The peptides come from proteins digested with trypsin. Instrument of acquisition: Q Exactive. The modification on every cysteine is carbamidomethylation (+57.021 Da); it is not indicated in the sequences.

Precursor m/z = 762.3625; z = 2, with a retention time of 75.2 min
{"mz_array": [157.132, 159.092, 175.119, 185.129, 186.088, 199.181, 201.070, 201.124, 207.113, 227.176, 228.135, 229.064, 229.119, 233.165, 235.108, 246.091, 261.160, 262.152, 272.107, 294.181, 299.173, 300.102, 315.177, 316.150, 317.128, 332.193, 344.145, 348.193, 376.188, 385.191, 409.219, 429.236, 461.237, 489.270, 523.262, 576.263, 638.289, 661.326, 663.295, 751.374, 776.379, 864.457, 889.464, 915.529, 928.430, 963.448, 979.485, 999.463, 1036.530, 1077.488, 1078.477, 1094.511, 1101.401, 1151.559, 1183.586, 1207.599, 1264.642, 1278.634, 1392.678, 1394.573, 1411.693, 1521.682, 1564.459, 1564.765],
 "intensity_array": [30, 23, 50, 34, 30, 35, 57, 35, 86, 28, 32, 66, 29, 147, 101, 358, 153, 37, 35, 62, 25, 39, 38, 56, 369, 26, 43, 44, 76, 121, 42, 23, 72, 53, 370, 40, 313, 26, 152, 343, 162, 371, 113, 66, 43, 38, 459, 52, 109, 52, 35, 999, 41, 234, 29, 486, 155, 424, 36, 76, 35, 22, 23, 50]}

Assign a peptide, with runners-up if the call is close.
* MNALDDLIDNFSR: 99%

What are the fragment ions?
y9 = 1094.51, y10 = 1207.60, y8 = 979.49, y11 = 1278.63, y7 = 864.46, y4 = 523.26, b3 = 317.13, b2 = 246.09, y6 = 751.37, y5 = 638.29, int. FS = 235.11, int. FS-28 = 207.11, y6^2+ = 376.19, b2-17 = 229.06, y9-17 = 1077.49, y1 = 175.12, int. LDD = 344.15, y3 = 409.22, b3-17 = 300.10, y2 = 262.15, y12 = 1392.68, int. LI-28 = 199.18, int. LD-28 = 201.12, int. AL = 185.13, int. NA = 186.09, int. AL-28 = 157.13, int. LD = 229.12, int. LI = 227.18, int. NAL = 299.17
Probably co-isolated: IFIDFLLSDEGQK (2+, m/z 762.90): b2 = 261.16, y3 = 332.19, y4 = 461.24, b4 = 489.27, y5 = 576.26, y6 = 663.30, y7 = 776.38, y8 = 889.46, y9 = 1036.53, y10 = 1151.56, y11 = 1264.64